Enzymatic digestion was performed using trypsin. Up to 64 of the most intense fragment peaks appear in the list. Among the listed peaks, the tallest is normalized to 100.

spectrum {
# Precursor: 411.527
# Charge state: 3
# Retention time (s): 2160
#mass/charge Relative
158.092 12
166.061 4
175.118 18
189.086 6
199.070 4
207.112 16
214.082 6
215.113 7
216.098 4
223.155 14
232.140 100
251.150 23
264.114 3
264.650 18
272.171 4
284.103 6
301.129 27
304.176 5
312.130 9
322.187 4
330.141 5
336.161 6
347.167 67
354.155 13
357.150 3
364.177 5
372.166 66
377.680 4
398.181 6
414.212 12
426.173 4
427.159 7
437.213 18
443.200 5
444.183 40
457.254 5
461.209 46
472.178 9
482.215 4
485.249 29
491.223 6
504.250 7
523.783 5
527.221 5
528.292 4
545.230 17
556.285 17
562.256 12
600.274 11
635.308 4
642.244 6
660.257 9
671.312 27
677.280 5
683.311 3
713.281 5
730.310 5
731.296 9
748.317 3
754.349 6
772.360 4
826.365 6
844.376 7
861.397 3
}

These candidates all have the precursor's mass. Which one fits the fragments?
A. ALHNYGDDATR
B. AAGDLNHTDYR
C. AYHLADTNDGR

C fits best. Looking at matched b and y ions, we get 2 for A, 1 for B and 14 for C.

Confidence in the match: confident
Fragment ions: 175.118 = y1+, 232.140 = y2+, 347.167 = y3+, 461.209 = y4+, 562.256 = y5+, 677.280 = y6+, 748.317 = y7+, 861.397 = y8+, 372.166 = b3+, 485.249 = b4+, 556.285 = b5+, 671.312 = b6+, 336.161 = b6++, 772.360 = b7+, 158.092 = y1-NH3+, 215.113 = y2-NH3+, 330.141 = y3-NH3+, 443.200 = y4-H2O+, 444.183 = y4-NH3+, 545.230 = y5-NH3+, 660.257 = y6-NH3+, 730.310 = y7-H2O+, 731.296 = y7-NH3+, 844.376 = y8-NH3+, 491.223 = y9-NH3++, 354.155 = b3-H2O+, 754.349 = b7-H2O+, 377.680 = b7-H2O++, 207.112 = a2+, 457.254 = a4+, 528.292 = a5+, 216.098 = int. TN, 223.155 = int. HL-CO, 251.150 = int. HL, 301.129 = int. YH, 322.187 = int. HLA, 414.212 = int. YHL, 437.213 = int. HLAD